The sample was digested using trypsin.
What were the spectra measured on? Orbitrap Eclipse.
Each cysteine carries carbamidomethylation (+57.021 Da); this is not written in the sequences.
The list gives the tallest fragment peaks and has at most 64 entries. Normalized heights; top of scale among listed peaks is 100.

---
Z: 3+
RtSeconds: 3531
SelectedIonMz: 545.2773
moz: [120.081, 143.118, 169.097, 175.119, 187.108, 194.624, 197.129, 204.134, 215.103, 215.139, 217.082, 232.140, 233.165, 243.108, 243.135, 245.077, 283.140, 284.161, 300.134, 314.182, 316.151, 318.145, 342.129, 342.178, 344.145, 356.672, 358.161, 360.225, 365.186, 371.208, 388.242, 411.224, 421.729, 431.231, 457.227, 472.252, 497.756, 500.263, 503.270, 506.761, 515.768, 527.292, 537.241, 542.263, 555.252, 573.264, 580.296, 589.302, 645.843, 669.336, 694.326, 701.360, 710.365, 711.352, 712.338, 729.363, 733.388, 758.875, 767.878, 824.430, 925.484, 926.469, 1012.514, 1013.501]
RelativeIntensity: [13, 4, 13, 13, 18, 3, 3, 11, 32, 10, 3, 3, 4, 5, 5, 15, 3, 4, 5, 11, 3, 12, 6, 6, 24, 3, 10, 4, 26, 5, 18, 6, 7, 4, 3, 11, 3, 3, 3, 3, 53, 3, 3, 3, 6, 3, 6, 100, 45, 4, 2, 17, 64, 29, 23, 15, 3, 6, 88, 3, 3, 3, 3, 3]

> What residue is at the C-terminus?
Arginine [R].

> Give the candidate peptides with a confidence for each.
  VDELFSTIPEDGRR (99%)

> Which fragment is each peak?
y(1) (175.119), y(3) (388.242), y(3)++ (194.624), y(4) (503.270), y(6) (729.363), y(6)++ (365.186), y(7)++ (421.729), y(8)++ (472.252), y(9)++ (515.768), y(10)++ (589.302), y(11)++ (645.843), y(12)++ (710.365), y(13)++ (767.878), b(2) (215.103), b(3) (344.145), b(4) (457.227), y(4)-H2O++ (243.135), y(6)-H2O (711.352), y(6)-NH3 (712.338), y(6)-NH3++ (356.672), y(7)-H2O (824.430), y(8)-H2O (925.484), y(8)-NH3 (926.469), y(9)-H2O (1012.514), y(9)-NH3 (1013.501), y(9)-H2O++ (506.761), y(10)-H2O++ (580.296), y(12)-H2O++ (701.360), y(13)-H2O++ (758.875), a(2) (187.108), a(3) (316.151), internal-TI-H2O (197.129), internal-TI (215.139), internal-DE-CO (217.082), internal-DE (245.077), internal-PED (342.129), internal-DEL (358.161), internal-PEDGR (555.252), immonium F (120.081)

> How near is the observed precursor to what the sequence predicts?
Calculated m/z: 545.2775; error: -0.4 ppm.

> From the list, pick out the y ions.
y1, y3, y4, y6, y7, y8, y9, y10, y11, y12 and y13.

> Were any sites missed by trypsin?
Yes: after R13 (1 in all).

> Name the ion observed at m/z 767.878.
The m/z 767.878 peak is y(13)++, meaning the last 13 residues (DELFSTIPEDGRR), charge 2+.